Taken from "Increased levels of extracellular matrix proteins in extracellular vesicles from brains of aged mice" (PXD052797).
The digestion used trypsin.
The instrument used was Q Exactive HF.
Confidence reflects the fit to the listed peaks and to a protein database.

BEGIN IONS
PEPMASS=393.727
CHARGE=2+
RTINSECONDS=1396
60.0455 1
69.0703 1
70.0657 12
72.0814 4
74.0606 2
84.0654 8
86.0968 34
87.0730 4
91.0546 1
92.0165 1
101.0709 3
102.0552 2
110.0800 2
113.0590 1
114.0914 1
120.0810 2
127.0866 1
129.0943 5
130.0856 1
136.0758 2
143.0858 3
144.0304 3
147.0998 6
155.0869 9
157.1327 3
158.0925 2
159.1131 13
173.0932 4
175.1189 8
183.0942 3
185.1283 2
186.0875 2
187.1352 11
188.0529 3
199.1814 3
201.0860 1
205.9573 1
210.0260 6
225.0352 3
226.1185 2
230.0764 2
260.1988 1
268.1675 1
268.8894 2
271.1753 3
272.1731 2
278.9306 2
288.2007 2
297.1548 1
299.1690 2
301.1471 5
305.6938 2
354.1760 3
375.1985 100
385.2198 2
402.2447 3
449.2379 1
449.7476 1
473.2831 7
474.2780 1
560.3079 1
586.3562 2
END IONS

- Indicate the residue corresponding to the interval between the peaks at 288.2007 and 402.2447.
  The interval measures 114.0440 and matches asparagine (N), residue mass 114.0429.

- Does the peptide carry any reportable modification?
  No modifications to list.

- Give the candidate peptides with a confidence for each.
  EAIANLR - fairly confident; EALANLR - doubtful

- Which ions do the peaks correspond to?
  imm L/I	86.0968
a1	102.0552
y1-NH3	158.0925
a2	173.0932
y1	175.1189
b2	201.0860
y2-NH3	271.1753
y2	288.2007
int. IAN	299.1690
p-NH3^2	385.2198
y3	402.2447
y4	473.2831
y5	586.3562

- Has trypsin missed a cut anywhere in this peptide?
  None were missed.

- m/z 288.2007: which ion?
  Identity of m/z 288.2007: y2 - the last 2 residues (LR), charge 1+.